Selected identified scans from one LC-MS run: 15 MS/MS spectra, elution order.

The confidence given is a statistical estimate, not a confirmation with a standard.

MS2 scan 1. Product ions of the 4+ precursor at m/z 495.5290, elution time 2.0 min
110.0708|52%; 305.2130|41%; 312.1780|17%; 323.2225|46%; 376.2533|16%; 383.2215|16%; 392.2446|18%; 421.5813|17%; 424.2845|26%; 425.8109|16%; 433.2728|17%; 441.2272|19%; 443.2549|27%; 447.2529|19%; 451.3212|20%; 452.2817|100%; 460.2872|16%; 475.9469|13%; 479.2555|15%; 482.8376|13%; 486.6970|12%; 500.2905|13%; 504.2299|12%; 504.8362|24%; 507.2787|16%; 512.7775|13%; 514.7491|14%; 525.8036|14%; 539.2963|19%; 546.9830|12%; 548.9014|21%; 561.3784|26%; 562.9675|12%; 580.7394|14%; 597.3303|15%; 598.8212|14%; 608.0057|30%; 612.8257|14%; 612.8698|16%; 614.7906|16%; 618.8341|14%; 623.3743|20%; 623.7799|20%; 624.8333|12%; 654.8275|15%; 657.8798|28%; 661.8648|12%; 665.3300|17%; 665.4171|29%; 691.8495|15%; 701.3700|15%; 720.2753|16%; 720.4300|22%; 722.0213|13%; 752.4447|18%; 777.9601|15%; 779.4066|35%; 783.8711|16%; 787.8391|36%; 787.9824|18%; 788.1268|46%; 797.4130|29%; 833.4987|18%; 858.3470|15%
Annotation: y2+ 312.1780, y3+ 441.2272, y6+ 858.3470, b2++ 425.8109, b4++ 504.8362, b5++ 561.3784, immonium H 110.0708, whole tag 305.2130
Suggested sequence: (tmtpro)-K(tmtpro)ITGLC(cam)QEEHR (very likely)
Matched intensity: 16%
Cleavages seen: 5 of 10
Source protein: Large ribosomal subunit protein mL66 (MRPS18A, Q9NVS2)
Organism: Homo sapiens

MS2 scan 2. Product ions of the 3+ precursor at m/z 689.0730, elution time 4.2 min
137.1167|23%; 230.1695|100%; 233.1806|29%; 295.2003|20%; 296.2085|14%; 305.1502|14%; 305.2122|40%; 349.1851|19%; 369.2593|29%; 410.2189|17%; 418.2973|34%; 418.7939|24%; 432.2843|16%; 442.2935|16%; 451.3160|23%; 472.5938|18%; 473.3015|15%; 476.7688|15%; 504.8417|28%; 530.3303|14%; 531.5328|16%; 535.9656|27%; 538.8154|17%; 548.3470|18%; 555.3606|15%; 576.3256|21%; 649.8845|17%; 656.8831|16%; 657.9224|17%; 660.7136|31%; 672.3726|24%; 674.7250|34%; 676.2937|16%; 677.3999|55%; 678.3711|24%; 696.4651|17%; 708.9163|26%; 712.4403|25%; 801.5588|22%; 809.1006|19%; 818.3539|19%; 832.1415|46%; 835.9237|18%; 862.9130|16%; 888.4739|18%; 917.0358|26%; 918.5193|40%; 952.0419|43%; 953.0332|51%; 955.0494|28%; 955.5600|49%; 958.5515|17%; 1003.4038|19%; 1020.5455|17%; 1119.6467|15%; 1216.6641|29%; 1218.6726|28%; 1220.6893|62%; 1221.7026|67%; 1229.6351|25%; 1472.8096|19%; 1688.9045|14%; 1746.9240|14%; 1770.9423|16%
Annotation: y1+ 451.3160, y3+ 712.4403, y8+ 1229.6351, b1++ 369.2593, b2++ 418.7939, b4++ 504.8417, b7++ 677.3999, y2-NH3+ 548.3470, whole tag 305.2122
Suggested sequence: (tmtpro)-K(tmtpro)VTAETDFNK(tmtpro) (very likely)
Matched intensity: 16%
Cleavages seen: 5 of 9
Source protein: SRC kinase signaling inhibitor 1 (SRCIN1, Q9C0H9)
Organism: Homo sapiens

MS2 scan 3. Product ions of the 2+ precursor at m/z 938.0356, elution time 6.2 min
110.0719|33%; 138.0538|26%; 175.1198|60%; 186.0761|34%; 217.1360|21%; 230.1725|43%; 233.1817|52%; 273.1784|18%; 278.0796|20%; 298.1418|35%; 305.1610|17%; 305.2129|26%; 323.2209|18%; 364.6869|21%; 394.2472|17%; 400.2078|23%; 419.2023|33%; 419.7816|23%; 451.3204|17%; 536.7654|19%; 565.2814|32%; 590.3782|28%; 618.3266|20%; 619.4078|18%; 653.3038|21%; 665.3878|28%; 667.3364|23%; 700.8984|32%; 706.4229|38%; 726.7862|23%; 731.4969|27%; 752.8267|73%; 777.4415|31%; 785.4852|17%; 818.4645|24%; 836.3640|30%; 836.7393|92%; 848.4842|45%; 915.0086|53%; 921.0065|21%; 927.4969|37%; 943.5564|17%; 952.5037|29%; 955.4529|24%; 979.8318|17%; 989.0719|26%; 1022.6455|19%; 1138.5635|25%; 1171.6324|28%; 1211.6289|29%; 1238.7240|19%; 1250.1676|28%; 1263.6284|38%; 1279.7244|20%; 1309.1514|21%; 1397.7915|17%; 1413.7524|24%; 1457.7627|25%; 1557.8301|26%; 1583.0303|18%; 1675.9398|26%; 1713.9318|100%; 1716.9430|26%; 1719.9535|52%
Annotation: y1+ 175.1198, y4+ 565.2814, y9+ 1138.5635, b5++ 590.3782, b8++ 777.4415, y2-NH3+ 305.1610, y3-NH3+ 419.2023
Suggested sequence: (tmtpro)-K(tmtpro)TEVLMENFR (very likely)
Matched intensity: 12%
Cleavages seen: 5 of 9
Source protein: RuvB-like 1 (RUVBL1, Q9Y265)
Organism: Homo sapiens

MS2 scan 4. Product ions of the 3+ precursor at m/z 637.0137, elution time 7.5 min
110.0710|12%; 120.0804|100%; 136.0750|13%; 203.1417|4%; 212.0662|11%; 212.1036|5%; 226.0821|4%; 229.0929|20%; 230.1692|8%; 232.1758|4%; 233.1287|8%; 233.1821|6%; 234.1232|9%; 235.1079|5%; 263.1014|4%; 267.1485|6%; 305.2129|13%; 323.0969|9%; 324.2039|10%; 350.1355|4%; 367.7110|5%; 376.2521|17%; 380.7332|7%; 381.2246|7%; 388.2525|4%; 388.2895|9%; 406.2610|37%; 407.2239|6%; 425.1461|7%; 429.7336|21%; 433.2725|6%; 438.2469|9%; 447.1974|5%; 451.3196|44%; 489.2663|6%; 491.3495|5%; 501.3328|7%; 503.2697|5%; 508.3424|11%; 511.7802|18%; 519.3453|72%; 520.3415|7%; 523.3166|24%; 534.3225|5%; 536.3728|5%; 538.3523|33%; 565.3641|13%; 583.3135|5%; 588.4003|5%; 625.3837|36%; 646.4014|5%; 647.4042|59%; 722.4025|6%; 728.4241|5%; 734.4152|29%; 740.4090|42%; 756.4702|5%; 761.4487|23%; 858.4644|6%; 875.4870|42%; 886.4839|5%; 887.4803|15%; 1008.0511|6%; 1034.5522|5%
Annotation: y1+ 451.3196, y2+ 538.3523, y3+ 625.3837, y4+ 740.4090, y5+ 887.4803, y6+ 1034.5522, b1+ 406.2610, b2+ 519.3453, b3+ 647.4042, b4+ 761.4487, b5+ 875.4870, y2-H2O+ 520.3415, y4-H2O+ 722.4025, b2-H2O+ 501.3328, b5-NH3+ 858.4644, a2+ 491.3495, internal NN 229.0929, internal FD-CO 235.1079, internal FD 263.1014, internal FDS 350.1355, immonium F 120.0804, whole tag 305.2129
Suggested sequence: (tmtpro)-TIQNNFFDSSK(tmtpro) (near certain)
Matched intensity: 62%
Cleavages seen: 10 of 10
Source protein: Synaptojanin-1 (SYNJ1, O43426)
Organism: Homo sapiens

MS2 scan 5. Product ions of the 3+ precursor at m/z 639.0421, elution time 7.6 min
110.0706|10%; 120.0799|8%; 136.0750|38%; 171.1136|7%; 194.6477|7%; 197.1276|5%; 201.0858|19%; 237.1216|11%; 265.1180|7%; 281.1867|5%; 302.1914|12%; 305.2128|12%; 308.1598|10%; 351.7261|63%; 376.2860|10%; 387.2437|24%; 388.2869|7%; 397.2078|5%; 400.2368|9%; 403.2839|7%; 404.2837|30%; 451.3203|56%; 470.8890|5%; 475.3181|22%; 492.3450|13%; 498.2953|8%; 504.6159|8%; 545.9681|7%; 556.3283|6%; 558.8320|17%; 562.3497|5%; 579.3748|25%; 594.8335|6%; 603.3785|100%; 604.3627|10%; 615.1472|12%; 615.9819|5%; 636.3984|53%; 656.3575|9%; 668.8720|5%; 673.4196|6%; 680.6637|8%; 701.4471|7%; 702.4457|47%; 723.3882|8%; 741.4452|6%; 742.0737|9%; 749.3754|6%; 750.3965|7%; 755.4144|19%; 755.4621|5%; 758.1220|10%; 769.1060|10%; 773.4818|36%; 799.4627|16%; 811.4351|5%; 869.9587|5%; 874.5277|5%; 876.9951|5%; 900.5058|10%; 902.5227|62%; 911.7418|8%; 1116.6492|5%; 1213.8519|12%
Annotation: y1+ 451.3203, y2+ 579.3748, y3+ 636.3984, y4+ 799.4627, y4++ 400.2368, y5+ 900.5058, y11+++ 504.6159, b1+ 404.2837, b2+ 475.3181, b3+ 603.3785, b4+ 702.4457, b5+ 773.4818, b6+ 902.5227, b8+ 1116.6492, y2-NH3+ 562.3497, y6-H2O++ 498.2953, b5-H2O+ 755.4621, a1+ 376.2860, a6+ 874.5277, internal VA 171.1136, internal AE 201.0858, internal TY-CO 237.1216, internal TY 265.1180, immonium Y 136.0750, whole tag 305.2128
Suggested sequence: (tmtpro)-VAQVAEITYGQK(tmtpro) (near certain)
Matched intensity: 61%
Cleavages seen: 11 of 11
Source protein: Erlin-2 (ERLIN2, O94905)
Organism: Homo sapiens

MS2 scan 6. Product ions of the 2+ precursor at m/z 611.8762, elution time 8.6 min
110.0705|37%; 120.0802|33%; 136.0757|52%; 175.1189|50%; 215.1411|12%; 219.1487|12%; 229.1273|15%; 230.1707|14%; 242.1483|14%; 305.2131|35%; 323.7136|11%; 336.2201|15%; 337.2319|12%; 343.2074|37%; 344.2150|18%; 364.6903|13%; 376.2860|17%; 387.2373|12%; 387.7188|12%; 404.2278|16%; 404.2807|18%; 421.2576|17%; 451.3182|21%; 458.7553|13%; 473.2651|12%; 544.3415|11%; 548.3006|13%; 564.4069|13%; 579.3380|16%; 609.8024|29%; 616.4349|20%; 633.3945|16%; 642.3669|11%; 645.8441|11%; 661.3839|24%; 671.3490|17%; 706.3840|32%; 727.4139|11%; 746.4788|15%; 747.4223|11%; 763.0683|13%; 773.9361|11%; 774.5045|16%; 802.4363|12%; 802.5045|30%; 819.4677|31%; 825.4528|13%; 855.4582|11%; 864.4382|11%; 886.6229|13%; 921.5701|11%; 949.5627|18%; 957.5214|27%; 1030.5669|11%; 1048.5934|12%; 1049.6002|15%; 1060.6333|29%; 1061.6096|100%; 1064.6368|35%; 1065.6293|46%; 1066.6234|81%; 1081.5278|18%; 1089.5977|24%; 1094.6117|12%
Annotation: y1+ 175.1189, y3+ 421.2576, y6+ 706.3840, y7+ 819.4677, b1+ 404.2807, b3+ 616.4349, b5+ 802.5045, b6+ 949.5627, y3-NH3+ 404.2278, y7-NH3+ 802.4363, a1+ 376.2860, a5+ 774.5045, a6+ 921.5701, immonium F 120.0802, whole tag 305.2131
Suggested sequence: (tmtpro)-VLVGEFVR (near certain)
Matched intensity: 26%
Cleavages seen: 6 of 7
Source protein: Protein mono-ADP-ribosyltransferase PARP12 (PARP12, Q9H0J9)
Organism: Homo sapiens

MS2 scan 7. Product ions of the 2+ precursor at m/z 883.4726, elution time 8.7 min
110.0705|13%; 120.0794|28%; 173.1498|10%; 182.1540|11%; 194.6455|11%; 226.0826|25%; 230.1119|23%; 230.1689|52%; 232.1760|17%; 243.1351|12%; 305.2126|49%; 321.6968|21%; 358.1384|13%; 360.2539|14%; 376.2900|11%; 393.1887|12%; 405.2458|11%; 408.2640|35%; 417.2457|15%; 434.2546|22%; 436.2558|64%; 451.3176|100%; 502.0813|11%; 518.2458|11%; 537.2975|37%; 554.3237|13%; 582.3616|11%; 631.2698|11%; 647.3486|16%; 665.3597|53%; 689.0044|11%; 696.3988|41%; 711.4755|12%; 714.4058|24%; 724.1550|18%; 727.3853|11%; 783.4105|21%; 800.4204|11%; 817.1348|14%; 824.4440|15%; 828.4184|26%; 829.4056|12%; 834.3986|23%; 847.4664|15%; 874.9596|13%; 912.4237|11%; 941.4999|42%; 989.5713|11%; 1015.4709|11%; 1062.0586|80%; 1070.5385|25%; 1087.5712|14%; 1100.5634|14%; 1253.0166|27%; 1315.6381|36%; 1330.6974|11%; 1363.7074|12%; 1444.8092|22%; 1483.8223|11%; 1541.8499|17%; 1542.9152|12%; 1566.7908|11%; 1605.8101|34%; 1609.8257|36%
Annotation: y1+ 451.3176, y2+ 582.3616, y3+ 696.3988, y8+ 1330.6974, b1+ 436.2558, b2+ 537.2975, b3+ 665.3597, b4+ 828.4184, b5+ 941.4999, b6+ 1070.5385, b8+ 1315.6381, b3-H2O+ 647.3486, a1+ 408.2640, a4+ 800.4204, p-NH3++ 874.9596, whole tag 305.2126
Suggested sequence: (tmtpro)-MTQYLENMK(tmtpro) (near certain)
Matched intensity: 40%
Cleavages seen: 8 of 8
Source protein: NADH-cytochrome b5 reductase 2 (CYB5R2, Q6BCY4)
Organism: Homo sapiens

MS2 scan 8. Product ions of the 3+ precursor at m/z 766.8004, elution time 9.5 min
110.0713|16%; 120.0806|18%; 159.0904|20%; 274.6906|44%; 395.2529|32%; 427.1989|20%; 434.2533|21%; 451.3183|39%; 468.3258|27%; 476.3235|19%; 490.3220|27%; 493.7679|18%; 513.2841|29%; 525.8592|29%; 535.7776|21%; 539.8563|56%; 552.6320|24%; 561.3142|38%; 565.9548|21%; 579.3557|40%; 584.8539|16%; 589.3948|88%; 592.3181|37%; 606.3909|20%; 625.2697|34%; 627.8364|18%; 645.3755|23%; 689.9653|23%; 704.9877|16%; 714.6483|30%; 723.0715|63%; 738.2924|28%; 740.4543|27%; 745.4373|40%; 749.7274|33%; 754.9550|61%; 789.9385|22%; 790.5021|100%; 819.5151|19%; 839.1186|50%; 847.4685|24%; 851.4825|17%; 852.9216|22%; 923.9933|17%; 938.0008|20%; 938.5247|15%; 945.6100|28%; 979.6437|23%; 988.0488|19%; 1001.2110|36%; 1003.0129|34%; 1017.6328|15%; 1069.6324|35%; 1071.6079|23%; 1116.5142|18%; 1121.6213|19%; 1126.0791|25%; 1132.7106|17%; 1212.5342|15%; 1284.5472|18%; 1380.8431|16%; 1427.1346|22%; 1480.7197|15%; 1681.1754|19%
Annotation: y1+ 451.3183, y4+ 790.5021, y7+ 1121.6213, y7++ 561.3142, b3+ 979.6437, b3++ 490.3220, b4++ 539.8563, b5++ 589.3948, b8++ 754.9550
Suggested sequence: (tmtpro)-K(tmtpro)IEVVMAEPLEK(tmtpro) (very likely)
Matched intensity: 25%
Cleavages seen: 5 of 11
Source protein: Protein furry homolog-like (FRYL, O94915)
Organism: Homo sapiens

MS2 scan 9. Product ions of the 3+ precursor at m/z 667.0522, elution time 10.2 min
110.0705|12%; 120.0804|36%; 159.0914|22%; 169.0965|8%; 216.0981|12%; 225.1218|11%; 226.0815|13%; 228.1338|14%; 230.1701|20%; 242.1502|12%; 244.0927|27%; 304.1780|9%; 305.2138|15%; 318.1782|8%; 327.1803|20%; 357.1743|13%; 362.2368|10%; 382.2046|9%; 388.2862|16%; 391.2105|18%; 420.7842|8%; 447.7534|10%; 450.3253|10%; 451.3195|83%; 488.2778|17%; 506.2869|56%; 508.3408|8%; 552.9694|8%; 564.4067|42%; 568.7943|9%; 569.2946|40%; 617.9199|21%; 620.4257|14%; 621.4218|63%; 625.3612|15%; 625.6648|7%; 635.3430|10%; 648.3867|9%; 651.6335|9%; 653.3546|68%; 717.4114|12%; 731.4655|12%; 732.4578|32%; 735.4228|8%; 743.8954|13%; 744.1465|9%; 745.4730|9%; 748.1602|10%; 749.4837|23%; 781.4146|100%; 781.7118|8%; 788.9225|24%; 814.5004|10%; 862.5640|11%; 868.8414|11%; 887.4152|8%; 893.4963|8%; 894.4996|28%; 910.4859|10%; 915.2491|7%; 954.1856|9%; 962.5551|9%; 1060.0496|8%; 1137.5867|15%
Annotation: y1+ 451.3195, y2+ 564.4067, y3+ 621.4218, y4+ 749.4837, y5+ 862.5640, b1+ 362.2368, b3+ 506.2869, b4+ 653.3546, b5+ 781.4146, b6+ 894.4996, b8+ 1137.5867, y4-NH3+ 732.4578, b3-H2O+ 488.2778, b4-H2O+ 635.3430, a4+ 625.3612, internal NE-CO 216.0981, internal NE-H2O 226.0815, internal LN 228.1338, internal QL 242.1502, internal NE 244.0927, internal LNE 357.1743, immonium F 120.0804, whole tag 305.2138
Suggested sequence: (tmtpro)-GGSFQLNELQGLK(tmtpro) (near certain)
Matched intensity: 59%
Cleavages seen: 10 of 12
Source protein: Lactotransferrin (LTF, P02788)
Organism: Homo sapiens

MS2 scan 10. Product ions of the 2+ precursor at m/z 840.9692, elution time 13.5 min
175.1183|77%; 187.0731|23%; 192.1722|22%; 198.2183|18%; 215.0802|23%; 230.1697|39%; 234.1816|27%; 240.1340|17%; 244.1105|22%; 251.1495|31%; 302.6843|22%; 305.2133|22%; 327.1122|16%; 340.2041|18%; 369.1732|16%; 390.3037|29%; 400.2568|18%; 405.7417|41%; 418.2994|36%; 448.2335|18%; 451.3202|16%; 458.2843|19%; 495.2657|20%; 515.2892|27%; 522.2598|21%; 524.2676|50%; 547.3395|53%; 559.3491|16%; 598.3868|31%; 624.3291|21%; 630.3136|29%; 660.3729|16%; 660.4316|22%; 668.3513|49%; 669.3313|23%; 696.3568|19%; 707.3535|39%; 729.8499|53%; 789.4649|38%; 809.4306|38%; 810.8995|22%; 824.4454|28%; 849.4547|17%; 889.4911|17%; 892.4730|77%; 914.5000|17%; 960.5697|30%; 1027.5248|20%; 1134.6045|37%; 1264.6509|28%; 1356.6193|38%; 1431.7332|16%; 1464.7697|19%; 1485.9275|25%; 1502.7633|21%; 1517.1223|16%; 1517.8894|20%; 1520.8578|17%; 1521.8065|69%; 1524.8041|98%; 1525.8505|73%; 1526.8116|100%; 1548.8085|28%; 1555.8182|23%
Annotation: y1+ 175.1183, y8+ 892.4730, y10+ 1134.6045, b1+ 418.2994, b2+ 547.3395, b3+ 660.4316, b4+ 789.4649, a1+ 390.3037, whole tag 305.2133
Suggested sequence: (tmtpro)-IELEGISVMVMR (very likely)
Matched intensity: 20%
Cleavages seen: 5 of 11
Source protein: Gigaxonin (GAN, Q9H2C0)
Organism: Homo sapiens

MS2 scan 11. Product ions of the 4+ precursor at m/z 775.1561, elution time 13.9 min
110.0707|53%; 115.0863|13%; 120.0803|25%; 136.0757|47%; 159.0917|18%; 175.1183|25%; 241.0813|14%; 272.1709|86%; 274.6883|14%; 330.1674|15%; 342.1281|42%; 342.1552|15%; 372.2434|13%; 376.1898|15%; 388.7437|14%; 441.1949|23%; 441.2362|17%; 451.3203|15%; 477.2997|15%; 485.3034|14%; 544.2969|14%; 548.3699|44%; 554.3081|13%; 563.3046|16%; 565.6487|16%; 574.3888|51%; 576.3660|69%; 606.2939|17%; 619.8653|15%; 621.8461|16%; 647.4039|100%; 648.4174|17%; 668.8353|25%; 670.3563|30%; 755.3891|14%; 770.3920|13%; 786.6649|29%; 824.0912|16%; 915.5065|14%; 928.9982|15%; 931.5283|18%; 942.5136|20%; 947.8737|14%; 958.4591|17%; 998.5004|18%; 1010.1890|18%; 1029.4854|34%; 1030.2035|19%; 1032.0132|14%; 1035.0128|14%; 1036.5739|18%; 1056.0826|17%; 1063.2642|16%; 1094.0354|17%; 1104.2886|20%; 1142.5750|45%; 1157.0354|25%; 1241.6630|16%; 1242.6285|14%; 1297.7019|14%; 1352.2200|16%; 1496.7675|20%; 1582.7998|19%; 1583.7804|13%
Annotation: y1+ 175.1183, y6+ 670.3563, y9+ 958.4591, y10+ 1029.4854, y11+ 1142.5750, y12+ 1241.6630, y15+ 1582.7998, b2+ 477.2997, b3+ 576.3660, b4+ 647.4039, b15++ 928.9982, a3+ 548.3699, internal PED 342.1281, internal FGH 342.1552, internal PEDV 441.1949, immonium H 110.0707, immonium F 120.0803
Suggested sequence: (tmtpro)-ATVAPEDVSEVIFGHVLAAGC(cam)GQNPVR (very likely)
Matched intensity: 39%
Cleavages seen: 10 of 26
Source protein: Acetyl-CoA acetyltransferase, cytosolic (ACAT2, Q9BWD1)
Organism: Homo sapiens

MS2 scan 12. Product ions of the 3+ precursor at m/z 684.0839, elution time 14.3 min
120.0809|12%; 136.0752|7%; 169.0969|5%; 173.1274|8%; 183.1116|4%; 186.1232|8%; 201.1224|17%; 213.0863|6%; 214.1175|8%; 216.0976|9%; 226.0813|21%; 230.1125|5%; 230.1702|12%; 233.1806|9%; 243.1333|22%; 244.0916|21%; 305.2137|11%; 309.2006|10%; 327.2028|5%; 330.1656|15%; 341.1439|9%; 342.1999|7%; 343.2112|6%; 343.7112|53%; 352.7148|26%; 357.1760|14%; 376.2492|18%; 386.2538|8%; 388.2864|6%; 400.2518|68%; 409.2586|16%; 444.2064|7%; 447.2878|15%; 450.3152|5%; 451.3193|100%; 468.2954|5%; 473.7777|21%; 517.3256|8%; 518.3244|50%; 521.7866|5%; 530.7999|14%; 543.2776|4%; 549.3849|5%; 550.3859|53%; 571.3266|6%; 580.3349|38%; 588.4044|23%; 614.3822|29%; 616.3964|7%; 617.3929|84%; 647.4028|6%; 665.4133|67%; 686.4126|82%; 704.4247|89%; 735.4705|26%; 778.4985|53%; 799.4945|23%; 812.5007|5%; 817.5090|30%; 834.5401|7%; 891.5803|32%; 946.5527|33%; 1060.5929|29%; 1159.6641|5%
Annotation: y1+ 451.3193, y2+ 550.3859, y3+ 665.4133, y4+ 778.4985, y5+ 891.5803, b1+ 376.2492, b2+ 447.2878, b3+ 518.3244, b4+ 617.3929, b5+ 704.4247, b6+ 817.5090, b7+ 946.5527, b8+ 1060.5929, b9+ 1159.6641, y3-H2O+ 647.4028, b5-H2O+ 686.4126, b6-H2O+ 799.4945, internal SL-CO 173.1274, internal SL-H2O 183.1116, internal NV-CO 186.1232, internal SL 201.1224, internal NV 214.1175, internal EN-CO 216.0976, internal EN-H2O 226.0813, internal LE 243.1333, internal EN 244.0916, internal NVL 327.2028, internal SLE 330.1656, internal LLD 342.1999, internal LEN 357.1760, internal SLEN 444.2064, whole tag 305.2137
Suggested sequence: (tmtpro)-AAAVSLENVLLDVK(tmtpro) (near certain)
Matched intensity: 67%
Cleavages seen: 13 of 13

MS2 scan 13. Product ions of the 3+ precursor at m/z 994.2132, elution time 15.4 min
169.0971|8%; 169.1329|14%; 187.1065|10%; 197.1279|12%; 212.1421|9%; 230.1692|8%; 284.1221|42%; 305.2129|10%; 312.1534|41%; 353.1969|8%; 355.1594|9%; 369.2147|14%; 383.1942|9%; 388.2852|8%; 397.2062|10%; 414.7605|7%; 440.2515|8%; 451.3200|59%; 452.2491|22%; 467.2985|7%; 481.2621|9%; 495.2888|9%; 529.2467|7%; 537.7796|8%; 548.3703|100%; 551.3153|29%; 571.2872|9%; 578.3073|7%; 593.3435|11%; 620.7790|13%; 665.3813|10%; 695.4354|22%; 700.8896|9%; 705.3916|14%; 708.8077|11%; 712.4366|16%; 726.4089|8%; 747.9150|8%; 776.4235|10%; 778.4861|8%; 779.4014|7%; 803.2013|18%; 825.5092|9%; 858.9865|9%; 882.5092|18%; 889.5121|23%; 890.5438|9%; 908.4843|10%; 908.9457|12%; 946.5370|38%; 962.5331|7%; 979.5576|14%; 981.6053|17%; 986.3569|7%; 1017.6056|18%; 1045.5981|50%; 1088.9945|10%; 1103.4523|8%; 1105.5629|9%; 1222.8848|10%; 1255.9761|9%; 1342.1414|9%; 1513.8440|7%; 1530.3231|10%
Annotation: y1+ 451.3200, y2+ 548.3703, y3+ 695.4354, b1+ 452.2491, b2+ 551.3153, b4+ 705.3916, b5+ 776.4235, b6+ 889.5121, b7+ 946.5370, b8+ 1045.5981, b6-CH4SO+ 825.5092, b8-CH4SO+ 981.6053, a8+ 1017.6056, internal PAD 284.1221, internal PVD 312.1534, internal VPAD 383.1942, internal PADL 397.2062, internal PGALGV 495.2888, whole tag 305.2129
Suggested sequence: (tmtpro)-M(ox)VPGALGVPADLAPVDVEFSFPK(tmtpro) (very likely)
Matched intensity: 55%
Cleavages seen: 10 of 22
Source protein: Periaxin (PRX, Q9BXM0)
Organism: Homo sapiens

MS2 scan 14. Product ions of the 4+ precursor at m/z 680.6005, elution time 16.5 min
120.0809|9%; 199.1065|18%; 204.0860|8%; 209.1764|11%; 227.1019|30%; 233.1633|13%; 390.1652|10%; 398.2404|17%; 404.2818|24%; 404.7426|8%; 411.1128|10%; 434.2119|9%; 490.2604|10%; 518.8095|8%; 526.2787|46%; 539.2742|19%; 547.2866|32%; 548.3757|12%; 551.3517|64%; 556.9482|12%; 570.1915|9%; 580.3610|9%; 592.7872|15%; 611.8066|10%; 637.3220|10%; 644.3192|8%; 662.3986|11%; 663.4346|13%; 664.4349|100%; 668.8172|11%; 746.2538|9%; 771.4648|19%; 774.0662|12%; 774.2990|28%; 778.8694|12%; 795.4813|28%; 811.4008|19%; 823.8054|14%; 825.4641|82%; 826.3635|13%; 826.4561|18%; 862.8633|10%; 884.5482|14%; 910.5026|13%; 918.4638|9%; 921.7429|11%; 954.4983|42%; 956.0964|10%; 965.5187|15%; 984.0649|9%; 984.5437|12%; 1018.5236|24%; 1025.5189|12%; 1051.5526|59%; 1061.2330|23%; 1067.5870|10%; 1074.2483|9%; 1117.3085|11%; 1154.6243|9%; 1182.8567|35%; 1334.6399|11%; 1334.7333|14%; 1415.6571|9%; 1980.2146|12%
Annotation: y5+ 662.3986, y6+ 825.4641, y7+ 954.4983, y8+ 1051.5526, y8++ 526.2787, b1+ 404.2818, b2+ 551.3517, b3+ 664.4349, b4+ 795.4813, b5+ 910.5026, internal PEY 390.1652, immonium F 120.0809
Suggested sequence: (tmtpro)-VFIMDNC(cam)EELIPEYLNFIR (near certain)
Matched intensity: 41%
Cleavages seen: 9 of 18
Source protein: Heat shock protein HSP 90-alpha (HSP90AA1, P07900)
Organism: Homo sapiens

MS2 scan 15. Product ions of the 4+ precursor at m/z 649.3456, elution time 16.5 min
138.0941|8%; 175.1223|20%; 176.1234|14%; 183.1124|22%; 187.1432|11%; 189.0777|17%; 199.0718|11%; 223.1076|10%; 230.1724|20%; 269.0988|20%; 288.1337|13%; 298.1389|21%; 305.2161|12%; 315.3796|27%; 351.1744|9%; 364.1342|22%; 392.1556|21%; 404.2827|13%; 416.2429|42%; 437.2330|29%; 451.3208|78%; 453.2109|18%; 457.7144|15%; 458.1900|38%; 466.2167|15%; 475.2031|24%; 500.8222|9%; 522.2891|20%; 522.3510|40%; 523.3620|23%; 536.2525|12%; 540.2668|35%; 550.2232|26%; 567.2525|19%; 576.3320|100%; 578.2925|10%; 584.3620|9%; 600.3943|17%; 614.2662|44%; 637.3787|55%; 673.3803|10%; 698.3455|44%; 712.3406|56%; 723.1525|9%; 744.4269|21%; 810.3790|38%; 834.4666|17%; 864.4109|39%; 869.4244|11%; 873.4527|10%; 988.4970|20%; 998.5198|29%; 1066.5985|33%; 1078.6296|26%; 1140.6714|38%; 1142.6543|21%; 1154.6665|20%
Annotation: y1+ 451.3208, y2+ 522.3510, y3+ 637.3787, y8+ 1154.6665, b1+ 404.2827, b3+ 576.3320, b4+ 673.3803, b5+ 744.4269, b6+ 873.4527, b7+ 988.4970, internal PAE 298.1389, internal FGTF 453.2109, whole tag 305.2161
Suggested sequence: (tmtpro)-VGDPAEDFGTFFSAVIDAK(tmtpro) (near certain)
Matched intensity: 30%
Cleavages seen: 10 of 18
Source protein: Delta-1-pyrroline-5-carboxylate dehydrogenase, mitochondrial (ALDH4A1, P30038)
Organism: Homo sapiens

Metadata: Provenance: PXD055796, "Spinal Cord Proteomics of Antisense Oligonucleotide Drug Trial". Sample organism: Homo sapiens. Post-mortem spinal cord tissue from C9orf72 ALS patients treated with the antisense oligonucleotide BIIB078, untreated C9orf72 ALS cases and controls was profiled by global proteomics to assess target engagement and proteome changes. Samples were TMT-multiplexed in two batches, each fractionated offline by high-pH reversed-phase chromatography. Recorded for this sample: run type: fraction series; material: spinal cord tissue; extract: high-pH reversed-phase peptide fraction; fraction: 05. The sample was digested using trypsin. Fragmentation was carried out by HCD, with Orbitrap Astral as the instrument.